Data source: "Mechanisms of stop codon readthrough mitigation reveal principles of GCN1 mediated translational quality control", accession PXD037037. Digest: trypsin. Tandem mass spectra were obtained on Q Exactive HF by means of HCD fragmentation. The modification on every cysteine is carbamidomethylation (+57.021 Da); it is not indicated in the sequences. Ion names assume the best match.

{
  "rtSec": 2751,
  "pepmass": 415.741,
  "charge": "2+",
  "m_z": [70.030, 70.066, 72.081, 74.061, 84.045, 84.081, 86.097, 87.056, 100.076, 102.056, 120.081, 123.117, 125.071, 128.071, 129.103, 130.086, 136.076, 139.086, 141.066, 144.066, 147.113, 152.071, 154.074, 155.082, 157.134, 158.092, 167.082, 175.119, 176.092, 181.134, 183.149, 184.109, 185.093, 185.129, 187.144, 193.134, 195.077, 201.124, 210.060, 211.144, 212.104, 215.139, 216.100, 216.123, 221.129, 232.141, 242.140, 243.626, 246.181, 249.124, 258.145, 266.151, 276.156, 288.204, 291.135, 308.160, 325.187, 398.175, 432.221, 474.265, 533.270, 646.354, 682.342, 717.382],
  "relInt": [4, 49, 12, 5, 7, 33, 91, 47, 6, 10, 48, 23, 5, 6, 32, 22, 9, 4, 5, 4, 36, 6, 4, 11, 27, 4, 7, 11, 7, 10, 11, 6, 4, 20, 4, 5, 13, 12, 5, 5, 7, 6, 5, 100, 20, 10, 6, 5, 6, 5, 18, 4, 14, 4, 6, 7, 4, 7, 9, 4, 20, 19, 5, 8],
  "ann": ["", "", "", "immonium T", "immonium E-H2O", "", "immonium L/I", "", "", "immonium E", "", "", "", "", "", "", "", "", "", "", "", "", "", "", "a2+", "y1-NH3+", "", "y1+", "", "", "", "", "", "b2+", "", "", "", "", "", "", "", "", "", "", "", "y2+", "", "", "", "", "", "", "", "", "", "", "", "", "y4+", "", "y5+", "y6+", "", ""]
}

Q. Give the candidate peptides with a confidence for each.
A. LALTAEGR, probability 99%

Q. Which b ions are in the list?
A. b2.

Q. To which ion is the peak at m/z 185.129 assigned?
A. m/z 185.129, ion b2+, the first 2 residues (LA), charge 1+.

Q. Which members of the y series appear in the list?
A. y1, y2, y4, y5 and y6.